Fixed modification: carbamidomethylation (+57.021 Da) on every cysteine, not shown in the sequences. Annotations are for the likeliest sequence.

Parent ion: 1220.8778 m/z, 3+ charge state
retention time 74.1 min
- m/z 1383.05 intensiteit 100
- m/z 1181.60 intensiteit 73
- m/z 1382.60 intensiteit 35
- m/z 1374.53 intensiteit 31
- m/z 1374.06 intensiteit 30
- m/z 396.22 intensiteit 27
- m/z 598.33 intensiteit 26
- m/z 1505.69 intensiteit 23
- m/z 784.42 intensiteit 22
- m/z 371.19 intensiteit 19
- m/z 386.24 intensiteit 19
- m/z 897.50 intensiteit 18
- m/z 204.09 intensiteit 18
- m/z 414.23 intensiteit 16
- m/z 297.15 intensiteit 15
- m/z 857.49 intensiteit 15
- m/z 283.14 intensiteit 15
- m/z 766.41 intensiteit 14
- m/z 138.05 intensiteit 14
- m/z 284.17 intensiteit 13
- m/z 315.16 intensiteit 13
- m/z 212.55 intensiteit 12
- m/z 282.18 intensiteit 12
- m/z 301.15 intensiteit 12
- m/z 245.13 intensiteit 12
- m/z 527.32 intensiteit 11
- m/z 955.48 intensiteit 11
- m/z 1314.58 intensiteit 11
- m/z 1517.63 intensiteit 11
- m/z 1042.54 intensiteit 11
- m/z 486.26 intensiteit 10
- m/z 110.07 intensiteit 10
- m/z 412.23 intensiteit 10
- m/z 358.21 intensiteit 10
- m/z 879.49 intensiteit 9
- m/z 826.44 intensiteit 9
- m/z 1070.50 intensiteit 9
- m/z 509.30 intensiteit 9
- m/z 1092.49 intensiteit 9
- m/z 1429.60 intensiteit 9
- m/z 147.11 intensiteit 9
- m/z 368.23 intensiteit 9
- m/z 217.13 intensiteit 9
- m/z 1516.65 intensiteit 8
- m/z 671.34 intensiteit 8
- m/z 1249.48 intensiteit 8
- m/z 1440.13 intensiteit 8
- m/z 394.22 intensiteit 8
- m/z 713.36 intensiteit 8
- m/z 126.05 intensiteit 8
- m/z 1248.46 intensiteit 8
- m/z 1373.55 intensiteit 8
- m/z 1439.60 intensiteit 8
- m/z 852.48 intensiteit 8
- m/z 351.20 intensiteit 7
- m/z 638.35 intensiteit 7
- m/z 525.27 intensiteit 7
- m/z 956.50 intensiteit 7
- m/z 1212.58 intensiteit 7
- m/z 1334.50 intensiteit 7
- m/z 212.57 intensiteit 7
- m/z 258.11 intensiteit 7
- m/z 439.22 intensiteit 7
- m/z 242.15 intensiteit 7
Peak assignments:
m/z 1374.06: y(23)-NH3^2+
m/z 396.22: b(5)-H2O
m/z 598.33: y(5)
m/z 784.42: b(8)
m/z 371.19: int. LEQ
m/z 386.24: a(5)
m/z 897.50: b(9)
m/z 414.23: b(5)
m/z 297.15: b(4)-H2O
m/z 766.41: b(8)-H2O
m/z 284.17: y(2)
m/z 315.16: b(4)
m/z 301.15: int. GGSV
m/z 527.32: b(6)
m/z 955.48: y(8)
m/z 1314.58: y(11)
m/z 1517.63: y(13) isotope
m/z 486.26: int. QIPF
m/z 110.07: H immonium
m/z 412.23: y(3)
m/z 358.21: int. IPF
m/z 879.49: b(9)-H2O
m/z 826.44: y(7)
m/z 1070.50: y(9)
m/z 509.30: b(6)-H2O
m/z 1429.60: y(12)
m/z 147.11: y(1)
m/z 1516.65: y(13)
m/z 394.22: y(3)-H2O
m/z 713.36: y(6)
m/z 1373.55: y(23)-H2O^2+
m/z 638.35: b(7)-H2O
Peptide call: LGGSVLEQIPFLQNCEDEDSDEDDELDSVQHK
Confidence in the match: confident, 99%
Competing matches: n/a
Modifications: only the fixed ones; Error: +1.6 ppm; Share of listed intensity explained: 45%; Neutral mass: 3659.612 Da; Order not shown by the fragments: L1-S4, E7-Q8, P10-D19, E22-D23, S28-V29

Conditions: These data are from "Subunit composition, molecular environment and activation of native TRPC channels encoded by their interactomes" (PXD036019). Species in the dataset: Mus musculus and Rattus norvegicus. Digestion enzyme: trypsin.